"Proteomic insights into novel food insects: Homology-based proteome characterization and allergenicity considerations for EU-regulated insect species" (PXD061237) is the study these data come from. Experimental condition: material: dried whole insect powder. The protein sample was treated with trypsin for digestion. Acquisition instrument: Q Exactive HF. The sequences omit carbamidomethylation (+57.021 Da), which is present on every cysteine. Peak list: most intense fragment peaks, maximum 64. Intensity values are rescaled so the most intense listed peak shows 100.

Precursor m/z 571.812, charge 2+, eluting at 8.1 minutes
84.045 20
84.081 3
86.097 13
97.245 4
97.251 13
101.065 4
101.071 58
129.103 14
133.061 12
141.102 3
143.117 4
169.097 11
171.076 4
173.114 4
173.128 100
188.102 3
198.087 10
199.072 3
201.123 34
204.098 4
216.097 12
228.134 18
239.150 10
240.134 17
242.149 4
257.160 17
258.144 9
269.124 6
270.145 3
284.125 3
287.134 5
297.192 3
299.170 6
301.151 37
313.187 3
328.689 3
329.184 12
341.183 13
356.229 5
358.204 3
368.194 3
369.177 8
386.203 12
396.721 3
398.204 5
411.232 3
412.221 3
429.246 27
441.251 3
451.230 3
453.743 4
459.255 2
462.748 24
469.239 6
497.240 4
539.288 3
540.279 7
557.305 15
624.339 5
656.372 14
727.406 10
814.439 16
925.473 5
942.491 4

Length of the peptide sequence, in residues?
Peptide length = 11 residues.

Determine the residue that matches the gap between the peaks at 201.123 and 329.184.
Observed difference: 128.061. Matching residue: glutamine (Q). Residue mass: 128.059.

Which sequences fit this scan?
1) SIQSAVQKPAN, probability 99%

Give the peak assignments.
  84.045 imm. Q-NH3
  84.081 imm. K-NH3
  86.097 imm. L/I
  101.071 imm. Q
  133.061 y1
  141.102 int(PA-CO)
  169.097 int(PA)
  173.128 a2
  188.102 int(QS-CO)
  198.087 int(QS-H2O)
  201.123 b2
  204.098 y2
  216.097 int(QS)
  228.134 int(VQ)
  240.134 int(SAV-H2O)
  242.149 int(IQ)
  257.160 int(QK)
  258.144 int(SAV)
  269.124 int(QSA-H2O)
  284.125 y3-NH3
  287.134 int(QSA)
  297.192 int(KPA)
  299.170 int(AVQ)
  301.151 y3
  328.689 y6^2+
  329.184 b3
  356.229 int(VQK)
  386.203 int(QSAV)
  398.204 b4-H2O
  411.232 y4-H2O
  412.221 y4-NH3
  429.246 y4
  462.748 y9-H2O^2+
  469.239 b5-H2O
  540.279 y5-NH3
  557.305 y5
  656.372 y6
  727.406 y7
  814.439 y8
  925.473 y9-NH3
  942.491 y9

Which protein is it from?
Apolipophorin-3b (P10762, Locusta migratoria), residues 169 to 179.

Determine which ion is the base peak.
m/z 173.128 is due to a2, that is, the first 2 residues (SI), charge 1+, minus CO.